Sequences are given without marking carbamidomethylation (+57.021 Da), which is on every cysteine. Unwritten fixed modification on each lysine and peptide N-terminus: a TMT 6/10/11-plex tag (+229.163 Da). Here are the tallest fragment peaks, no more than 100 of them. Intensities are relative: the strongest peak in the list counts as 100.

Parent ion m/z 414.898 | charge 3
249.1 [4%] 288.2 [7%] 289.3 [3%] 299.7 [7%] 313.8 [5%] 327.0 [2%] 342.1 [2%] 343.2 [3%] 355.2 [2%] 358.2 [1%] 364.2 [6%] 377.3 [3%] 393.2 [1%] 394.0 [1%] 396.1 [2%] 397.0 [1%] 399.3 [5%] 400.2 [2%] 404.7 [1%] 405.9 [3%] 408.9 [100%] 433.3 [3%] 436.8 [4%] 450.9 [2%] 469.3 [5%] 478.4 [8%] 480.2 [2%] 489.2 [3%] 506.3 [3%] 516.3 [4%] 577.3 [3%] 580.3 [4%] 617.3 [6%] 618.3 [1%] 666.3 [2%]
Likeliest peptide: QMHTVELR
Confidence: confident
Theoretical neutral mass: 1241.6753 Da | Share of listed intensity explained: 67% | Backbone bonds with an ion: 4 of 7 | Source protein: Glutathione S-transferase theta-1 (Gstt1, Q01579) | Position in protein: 29-36 | Precursor neutral mass: 1241.672 Da | Specificity: one end was not made by the enzyme
Matched peaks: 288.2 [y2] | 364.2 [b4(2+)] | 399.3 [y3-18] | 400.2 [y3-18 isotope] | 408.9 [precursor-18(3+)] | 478.4 [b6(2+)] | 489.2 [b2] | 516.3 [y4] | 617.3 [y5] | 618.3 [y5 isotope]

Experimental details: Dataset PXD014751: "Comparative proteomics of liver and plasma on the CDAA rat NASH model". The biological source of the sample is Rattus norvegicus. Sample conditions: strain: Han Wistar (RjHan:WI); time: 12 weeks on diet; diet: CDAA and CSAA animals mixed in one TMT plex. Peptides were produced with trypsin as the protease. The instrument was Orbitrap Fusion Lumos, and the fragmentation method was CID. MS2 resolution: low (0.5 m/z tolerance).